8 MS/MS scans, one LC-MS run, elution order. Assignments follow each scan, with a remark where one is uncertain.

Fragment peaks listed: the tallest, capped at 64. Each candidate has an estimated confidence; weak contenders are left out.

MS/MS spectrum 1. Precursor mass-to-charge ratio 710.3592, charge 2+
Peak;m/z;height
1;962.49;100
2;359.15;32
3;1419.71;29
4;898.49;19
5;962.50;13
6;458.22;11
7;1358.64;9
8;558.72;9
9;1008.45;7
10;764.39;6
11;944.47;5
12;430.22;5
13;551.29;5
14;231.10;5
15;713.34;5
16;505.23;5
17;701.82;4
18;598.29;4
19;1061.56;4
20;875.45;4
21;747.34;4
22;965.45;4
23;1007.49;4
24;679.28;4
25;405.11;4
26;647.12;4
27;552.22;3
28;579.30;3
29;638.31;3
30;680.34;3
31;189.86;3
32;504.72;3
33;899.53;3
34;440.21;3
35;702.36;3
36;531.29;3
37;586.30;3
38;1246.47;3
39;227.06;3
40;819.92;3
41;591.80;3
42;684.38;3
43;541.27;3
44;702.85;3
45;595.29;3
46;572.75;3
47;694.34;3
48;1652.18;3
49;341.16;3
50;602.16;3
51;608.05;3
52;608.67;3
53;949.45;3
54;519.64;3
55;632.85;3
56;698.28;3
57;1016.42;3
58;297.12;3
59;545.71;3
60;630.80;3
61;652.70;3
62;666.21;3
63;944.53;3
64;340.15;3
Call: TEQVPTGGVM[Oxidation]SVAK
How sure: 90%
Next best: -
Molecular formula: C59H102N16O22S; Calculated monoisotopic mass: 1418.7075 Da; Order not fixed by the main ion series: T1-E2, P5-T6, G8-V9, M10-K14
Fragment annotation: 551.29 [y5]; 764.39 [y8]; 962.50 [y10]; 1061.56 [y11]; 531.29 [y11^2]; 231.10 [b2]; 359.15 [b3]; 458.22 [b4]; 713.34 [b7]; 898.49 [y10-CH4SO]; 944.47 [y10-H2O]; 586.30 [y12-H2O^2]; 440.21 [b4-H2O]; 638.31 [b6-H2O]; 1419.71 [p]

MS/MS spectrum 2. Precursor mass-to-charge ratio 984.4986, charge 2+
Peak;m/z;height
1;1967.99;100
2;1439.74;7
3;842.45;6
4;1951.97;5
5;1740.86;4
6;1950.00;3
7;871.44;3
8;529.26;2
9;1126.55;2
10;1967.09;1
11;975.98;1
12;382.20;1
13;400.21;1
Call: NLATEPYSIHPHGIAYGK
How sure: 60%
Next best: -
Fragment annotation: 842.45 [y8]; 1439.74 [y13]; 1740.86 [y16]; 400.21 [b4]; 529.26 [b5]; 1126.55 [b10]; 382.20 [b4-H2O]; 975.98 [p-NH3^2]; 1967.99 [p]

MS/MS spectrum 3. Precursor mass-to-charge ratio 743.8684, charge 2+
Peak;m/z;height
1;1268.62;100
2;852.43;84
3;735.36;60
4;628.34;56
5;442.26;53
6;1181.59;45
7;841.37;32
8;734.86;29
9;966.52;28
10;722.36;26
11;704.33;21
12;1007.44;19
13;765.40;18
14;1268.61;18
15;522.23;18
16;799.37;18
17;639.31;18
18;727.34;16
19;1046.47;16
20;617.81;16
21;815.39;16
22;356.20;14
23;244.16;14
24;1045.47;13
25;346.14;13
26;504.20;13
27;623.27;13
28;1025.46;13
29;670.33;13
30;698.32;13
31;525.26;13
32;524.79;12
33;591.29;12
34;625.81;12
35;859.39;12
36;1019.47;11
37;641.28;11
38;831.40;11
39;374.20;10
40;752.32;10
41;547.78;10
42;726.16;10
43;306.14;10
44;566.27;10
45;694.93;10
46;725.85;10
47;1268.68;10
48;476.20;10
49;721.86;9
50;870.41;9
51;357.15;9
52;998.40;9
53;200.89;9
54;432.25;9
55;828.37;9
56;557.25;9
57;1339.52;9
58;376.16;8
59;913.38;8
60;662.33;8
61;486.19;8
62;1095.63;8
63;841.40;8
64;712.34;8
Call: FASSELSHWPTPK
How sure: 99%
Next best: -
Molecular formula: C69H99N17O20; Calculated monoisotopic mass: 1485.7252 Da; Order not fixed by the main ion series: E5-L6, P10-T11, P12-K13
Fragment annotation: 244.16 [y2]; 442.26 [y4]; 628.34 [y5]; 765.40 [y6]; 852.43 [y7]; 547.78 [y9^2]; 1181.59 [y10]; 591.29 [y10^2]; 1268.62 [y11]; 670.33 [y12^2]; 306.14 [b3]; 859.39 [b8]; 1045.47 [b9]; 374.20 [y6-H2O^2]; 625.81 [y11-H2O^2]; 504.20 [b5-H2O]; 704.33 [b7-H2O]; 841.37 [b8-H2O]; 734.86 [p-H2O^2]; 735.36 [p-NH3^2]; 1046.47 [b9+i]

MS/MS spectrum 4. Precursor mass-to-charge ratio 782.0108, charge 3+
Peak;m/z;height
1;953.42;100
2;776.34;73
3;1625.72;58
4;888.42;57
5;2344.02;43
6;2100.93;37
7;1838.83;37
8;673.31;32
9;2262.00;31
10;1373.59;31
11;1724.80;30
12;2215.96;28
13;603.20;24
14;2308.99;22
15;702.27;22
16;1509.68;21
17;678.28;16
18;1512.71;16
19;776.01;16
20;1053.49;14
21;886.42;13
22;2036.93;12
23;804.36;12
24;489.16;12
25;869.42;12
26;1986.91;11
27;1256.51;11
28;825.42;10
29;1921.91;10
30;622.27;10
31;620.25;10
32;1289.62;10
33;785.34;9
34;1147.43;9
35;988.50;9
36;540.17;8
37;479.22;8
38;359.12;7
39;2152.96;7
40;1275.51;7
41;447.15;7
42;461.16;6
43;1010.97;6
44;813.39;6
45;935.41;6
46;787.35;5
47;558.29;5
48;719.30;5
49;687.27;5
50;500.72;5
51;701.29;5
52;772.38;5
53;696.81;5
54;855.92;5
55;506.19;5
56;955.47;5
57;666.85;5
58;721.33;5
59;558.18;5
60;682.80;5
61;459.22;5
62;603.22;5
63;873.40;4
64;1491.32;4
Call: QDDFNVDDNTKVPAVM[Oxidation]M[Oxidation]NMK
How sure: 35%
Next best: QDDFNVDDNTKVPAVM[Oxidation]MNM[Oxidation]K, 30%; QDDFNVDDNTKVPAVMM[Oxidation]NM[Oxidation]K, 20%
These differ only in where the modification sits.
Fragment annotation (best match): 785.34 [y6]; 953.42 [y8]; 1625.72 [y14]; 1724.80 [y15]; 1838.83 [y16]; 2100.93 [y18]; 2215.96 [y19]; 359.12 [b3]; 506.19 [b4]; 719.30 [b6]; 622.27 [y5-CH4SO]; 721.33 [y6-CH4SO]; 988.50 [y9-CH4SO]; 804.36 [y14-H2O^2]; 1921.91 [y17-CH4SO]; 2036.93 [y18-CH4SO]; 489.16 [b4-NH3]; 603.20 [b5-NH3]; 701.29 [b6-H2O]; 702.27 [b6-NH3]; 1147.43 [b10-NH3]; 1275.51 [b11-NH3]; 1373.59 [b12-H2O]; 776.01 [p-H2O^3]; 776.34 [p-NH3^3]; 2344.02 [p]; 459.22 [internal DNTK]

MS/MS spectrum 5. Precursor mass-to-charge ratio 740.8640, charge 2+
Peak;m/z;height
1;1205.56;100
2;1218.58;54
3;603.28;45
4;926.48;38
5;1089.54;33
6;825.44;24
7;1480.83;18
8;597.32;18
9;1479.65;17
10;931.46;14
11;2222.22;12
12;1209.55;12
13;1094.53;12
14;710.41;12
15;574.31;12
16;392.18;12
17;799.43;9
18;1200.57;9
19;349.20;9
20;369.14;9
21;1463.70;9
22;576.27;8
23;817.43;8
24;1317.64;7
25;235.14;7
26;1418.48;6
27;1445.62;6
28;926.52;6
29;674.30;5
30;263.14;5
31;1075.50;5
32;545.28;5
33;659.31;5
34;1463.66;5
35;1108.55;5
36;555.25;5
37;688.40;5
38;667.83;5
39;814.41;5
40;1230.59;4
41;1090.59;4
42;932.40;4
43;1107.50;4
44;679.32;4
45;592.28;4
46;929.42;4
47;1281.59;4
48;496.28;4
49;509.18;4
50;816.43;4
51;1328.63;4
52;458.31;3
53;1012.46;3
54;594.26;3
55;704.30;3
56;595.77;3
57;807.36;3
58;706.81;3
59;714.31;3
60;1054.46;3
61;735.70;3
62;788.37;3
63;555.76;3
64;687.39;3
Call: YVEYTDITFTTK
How sure: 99%
Next best: -
Molecular formula: C69H101N13O23; Calculated monoisotopic mass: 1479.7133 Da; Order not fixed by the main ion series: T10-K12
Fragment annotation: 349.20 [y3]; 496.28 [y4]; 597.32 [y5]; 710.41 [y6]; 825.44 [y7]; 926.48 [y8]; 1089.54 [y9]; 545.28 [y9^2]; 1218.58 [y10]; 1317.64 [y11]; 263.14 [b2]; 392.18 [b3]; 555.25 [b4]; 1200.57 [y10-H2O]; 235.14 [a2]; 509.18 [internal EYTD]

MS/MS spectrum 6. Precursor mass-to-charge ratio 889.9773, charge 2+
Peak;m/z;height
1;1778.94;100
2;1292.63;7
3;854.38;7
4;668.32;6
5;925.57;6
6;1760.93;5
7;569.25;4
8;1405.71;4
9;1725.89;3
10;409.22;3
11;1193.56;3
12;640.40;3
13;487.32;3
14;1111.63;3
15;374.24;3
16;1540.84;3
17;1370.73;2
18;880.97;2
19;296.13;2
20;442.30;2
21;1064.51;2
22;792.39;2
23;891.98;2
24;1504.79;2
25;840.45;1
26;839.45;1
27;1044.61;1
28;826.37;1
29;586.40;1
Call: THGIC[Carbamidomethyl]VGEPLEVIVQK
How sure: 99%
Next best: -
Molecular formula: C78H131N21O24S; Calculated monoisotopic mass: 1777.9397 Da; Order not fixed by the main ion series: G7-E8, P9-L10, Q15-K16
Fragment annotation: 374.24 [y3]; 487.32 [y4]; 586.40 [y5]; 925.57 [y8]; 1111.63 [y10]; 1370.73 [y12]; 1540.84 [y14]; 839.45 [y15^2]; 296.13 [b3]; 409.22 [b4]; 569.25 [b5]; 668.32 [b6]; 854.38 [b8]; 1064.51 [b10]; 1193.56 [b11]; 1292.63 [b12]; 1405.71 [b13]; 1504.79 [b14]; 880.97 [p-H2O^2]; 1778.94 [p]

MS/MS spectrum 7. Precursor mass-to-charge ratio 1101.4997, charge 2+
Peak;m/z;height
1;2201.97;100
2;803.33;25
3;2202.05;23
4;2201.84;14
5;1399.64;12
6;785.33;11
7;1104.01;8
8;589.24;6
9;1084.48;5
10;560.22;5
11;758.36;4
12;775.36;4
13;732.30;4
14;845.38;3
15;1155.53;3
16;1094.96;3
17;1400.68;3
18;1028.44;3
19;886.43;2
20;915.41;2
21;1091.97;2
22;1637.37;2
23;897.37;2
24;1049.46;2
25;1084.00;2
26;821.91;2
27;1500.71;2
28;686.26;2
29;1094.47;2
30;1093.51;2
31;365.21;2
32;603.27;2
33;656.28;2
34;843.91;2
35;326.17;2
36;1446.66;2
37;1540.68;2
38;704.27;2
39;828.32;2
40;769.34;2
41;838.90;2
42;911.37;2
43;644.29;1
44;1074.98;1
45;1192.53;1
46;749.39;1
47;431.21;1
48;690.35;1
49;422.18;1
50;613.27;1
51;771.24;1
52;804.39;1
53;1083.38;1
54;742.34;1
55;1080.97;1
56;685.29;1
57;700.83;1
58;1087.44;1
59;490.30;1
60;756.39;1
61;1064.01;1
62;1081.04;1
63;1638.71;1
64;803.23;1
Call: AAETTDDVPFAM[Oxidation]TADDAVFAK
How sure: 90%
Next best: -
Molecular formula: C95H144N22O36S; Calculated monoisotopic mass: 2200.9834 Da; Order not fixed by the main ion series: A1-T4, T5-D6, P9-F10, M12-V18, F19-K21
Fragment annotation: 365.21 [y3]; 1084.48 [y10]; 1155.53 [y11]; 1399.64 [y13]; 915.41 [y17^2]; 589.24 [b6]; 704.27 [b7]; 803.33 [b8]; 686.26 [b7-H2O]; 785.33 [b8-H2O]; 2201.97 [p]

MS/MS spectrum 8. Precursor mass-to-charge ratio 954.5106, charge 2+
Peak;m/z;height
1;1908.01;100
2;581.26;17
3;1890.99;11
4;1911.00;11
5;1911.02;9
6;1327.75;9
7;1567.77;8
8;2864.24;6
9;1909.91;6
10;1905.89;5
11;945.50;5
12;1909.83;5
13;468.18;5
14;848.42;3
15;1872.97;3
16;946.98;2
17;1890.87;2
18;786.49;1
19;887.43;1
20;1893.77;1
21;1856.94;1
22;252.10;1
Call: NHSELPETTLSIIINAR
How sure: 60%
Next best: -
Fragment annotation: 786.49 [y7]; 1327.75 [y12]; 468.18 [b4]; 581.26 [b5]; 945.50 [p-H2O^2]; 1908.01 [p]

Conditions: Cleavage enzyme: trypsin. Note that the instrument was timsTOF Pro.